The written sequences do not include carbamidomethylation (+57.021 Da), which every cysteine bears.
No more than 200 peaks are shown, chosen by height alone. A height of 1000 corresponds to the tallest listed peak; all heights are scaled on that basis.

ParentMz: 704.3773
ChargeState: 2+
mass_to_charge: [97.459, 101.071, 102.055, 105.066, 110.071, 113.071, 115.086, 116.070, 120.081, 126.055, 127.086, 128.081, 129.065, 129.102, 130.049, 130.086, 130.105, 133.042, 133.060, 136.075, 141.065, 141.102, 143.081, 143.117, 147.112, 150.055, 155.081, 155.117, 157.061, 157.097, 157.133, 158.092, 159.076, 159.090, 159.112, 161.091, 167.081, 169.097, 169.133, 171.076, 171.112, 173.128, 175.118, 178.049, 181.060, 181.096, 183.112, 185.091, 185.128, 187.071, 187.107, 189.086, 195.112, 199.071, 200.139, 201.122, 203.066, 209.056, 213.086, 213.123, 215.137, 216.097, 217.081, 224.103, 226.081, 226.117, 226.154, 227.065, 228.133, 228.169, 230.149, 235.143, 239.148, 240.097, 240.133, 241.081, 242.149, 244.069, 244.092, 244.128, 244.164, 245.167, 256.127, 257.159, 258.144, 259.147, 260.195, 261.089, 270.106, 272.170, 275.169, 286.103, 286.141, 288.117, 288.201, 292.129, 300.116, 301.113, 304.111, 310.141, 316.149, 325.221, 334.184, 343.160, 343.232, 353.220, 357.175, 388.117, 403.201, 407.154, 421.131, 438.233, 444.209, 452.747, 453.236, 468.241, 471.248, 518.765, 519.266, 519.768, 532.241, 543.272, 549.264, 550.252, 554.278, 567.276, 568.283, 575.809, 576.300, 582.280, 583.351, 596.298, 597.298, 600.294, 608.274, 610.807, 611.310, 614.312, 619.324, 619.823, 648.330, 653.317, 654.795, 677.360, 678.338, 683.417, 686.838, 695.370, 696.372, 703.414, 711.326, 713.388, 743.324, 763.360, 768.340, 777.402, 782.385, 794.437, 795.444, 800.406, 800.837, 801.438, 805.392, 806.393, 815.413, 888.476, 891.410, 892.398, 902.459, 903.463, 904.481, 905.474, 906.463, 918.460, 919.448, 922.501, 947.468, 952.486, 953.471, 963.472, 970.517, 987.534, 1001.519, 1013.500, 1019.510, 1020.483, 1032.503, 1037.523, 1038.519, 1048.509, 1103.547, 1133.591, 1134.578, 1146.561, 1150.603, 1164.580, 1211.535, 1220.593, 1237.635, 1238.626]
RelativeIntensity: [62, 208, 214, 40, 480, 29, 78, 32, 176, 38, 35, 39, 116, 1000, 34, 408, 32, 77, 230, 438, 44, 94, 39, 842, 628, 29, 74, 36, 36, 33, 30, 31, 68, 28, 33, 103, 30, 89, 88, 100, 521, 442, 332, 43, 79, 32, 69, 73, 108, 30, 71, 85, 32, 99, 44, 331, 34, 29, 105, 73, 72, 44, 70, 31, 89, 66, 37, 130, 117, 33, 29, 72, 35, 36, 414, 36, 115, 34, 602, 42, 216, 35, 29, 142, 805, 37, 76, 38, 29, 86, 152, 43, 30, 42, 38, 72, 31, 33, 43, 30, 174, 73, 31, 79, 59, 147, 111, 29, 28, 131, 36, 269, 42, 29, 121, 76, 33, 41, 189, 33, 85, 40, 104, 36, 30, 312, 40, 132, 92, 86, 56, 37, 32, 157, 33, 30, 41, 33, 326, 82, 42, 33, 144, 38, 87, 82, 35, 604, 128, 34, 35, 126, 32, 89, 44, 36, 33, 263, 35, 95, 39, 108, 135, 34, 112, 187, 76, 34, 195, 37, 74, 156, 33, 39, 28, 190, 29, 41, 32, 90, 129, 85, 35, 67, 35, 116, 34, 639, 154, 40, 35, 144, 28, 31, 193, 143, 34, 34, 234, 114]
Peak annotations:
* 147.11 = y1
* 275.17 = y2
* 438.23 = y3
* 567.28 = y4
* 695.37 = y5
* 794.44 = y6
* 922.50 = y7
* 1037.52 = y8
* 519.27 = y8 2+
* 1150.60 = y9
* 575.81 = y9 2+
* 1237.64 = y10
* 619.32 = y10 2+
* 171.11 = b2
* 258.14 = b3
* 614.31 = b6
* 713.39 = b7
* 970.52 = b9
* 1133.59 = b10
* 129.10 = y1-H2O
* 130.09 = y1-NH3
* 257.16 = y2-H2O
* 549.26 = y4-H2O
* 550.25 = y4-NH3
* 677.36 = y5-H2O
* 678.34 = y5-NH3
* 777.40 = y6-NH3
* 904.48 = y7-H2O
* 905.47 = y7-NH3
* 452.75 = y7-H2O 2+
* 453.24 = y7-NH3 2+
* 1019.51 = y8-H2O
* 1020.48 = y8-NH3
* 610.81 = y10-NH3 2+
* 240.13 = b3-H2O
* 353.22 = b4-H2O
* 468.24 = b5-H2O
* 596.30 = b6-H2O
* 143.12 = a2
* 230.15 = a3
* 173.13 = internal LS-CO
* 183.11 = internal LS-H2O
* 200.14 = internal QV-CO
* 201.12 = internal LS
* 216.10 = internal DQ-CO
* 228.13 = internal QV
* 228.17 = internal VK
* 244.09 = internal DQ
* 292.13 = internal YQ
* 316.15 = internal SLD
* 343.16 = internal DQV
* 357.18 = internal LDQ
* 444.21 = internal SLDQ
* 101.07 = Imm-Q
* 102.06 = Imm-E
* 136.08 = Imm-Y
* 130.11 = y1-H2O 13C
* 259.15 = b3 13C
* 519.77 = y8 2+ 13C
* 568.28 = y4 13C
* 611.31 = y10-NH3 2+ 13C
* 619.82 = y10 2+ 13C
* 696.37 = y5 13C
* 795.44 = y6 13C
* 1038.52 = y8 13C
Best hit: GLSLDQVKEYQK
Certainty: 99%
PTMs: none | Molecular formula: C62H102N16O21 | Theoretical neutral mass: 1406.7405 Da | Bonds covered: 10 of 11 | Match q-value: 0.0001 | Precursor neutral mass: 1406.740 Da | Order not shown by the fragments: G1-L2

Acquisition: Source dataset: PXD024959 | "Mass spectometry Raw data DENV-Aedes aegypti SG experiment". Organisms in this study: Aedes aegypti and Dengue virus. The study looks for Aedes aegypti salivary gland proteins that bind dengue virus particles. Sucrose-purified DENV2 virions were incubated with or without salivary gland extract, re-purified on a sucrose gradient and analysed by LC-MS/MS in three biological replicates. Candidate binders were then tested by RNAi in cells and mosquitoes. The digestion used trypsin.